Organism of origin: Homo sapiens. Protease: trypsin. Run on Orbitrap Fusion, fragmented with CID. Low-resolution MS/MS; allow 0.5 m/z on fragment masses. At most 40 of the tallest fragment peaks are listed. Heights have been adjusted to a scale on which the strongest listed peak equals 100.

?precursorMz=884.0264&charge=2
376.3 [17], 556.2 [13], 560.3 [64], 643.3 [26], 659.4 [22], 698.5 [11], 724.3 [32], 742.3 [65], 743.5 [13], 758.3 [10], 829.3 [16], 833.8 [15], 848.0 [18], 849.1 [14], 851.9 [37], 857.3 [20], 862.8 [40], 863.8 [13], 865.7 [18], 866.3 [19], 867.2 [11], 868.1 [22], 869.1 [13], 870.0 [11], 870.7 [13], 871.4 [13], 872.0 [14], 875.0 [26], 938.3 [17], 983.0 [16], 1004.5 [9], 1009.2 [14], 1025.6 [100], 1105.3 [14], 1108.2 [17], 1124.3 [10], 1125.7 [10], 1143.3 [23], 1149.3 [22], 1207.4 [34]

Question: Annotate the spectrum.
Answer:
m/z 376.3: y1
m/z 560.3: y3
m/z 659.4: y4
m/z 758.3: y5
m/z 829.3: y6
m/z 1025.6: y8
m/z 556.2: b2
m/z 643.3: b3
m/z 742.3: b4
m/z 938.3: b6
m/z 1207.4: b9
m/z 724.3: b4-H2O
m/z 875.0: precursor-H2O^2+

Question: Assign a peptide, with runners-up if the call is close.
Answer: (tmt)-YYSVPVAVVPSK(tmt) - high

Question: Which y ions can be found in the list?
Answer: y1, y3, y4, y5, y6 and y8.

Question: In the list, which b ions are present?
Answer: b2, b3, b4, b6 and b9.

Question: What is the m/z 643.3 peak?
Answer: The peak at m/z 643.3 belongs to b3, i.e. the first 3 residues (YYS), charge 1+.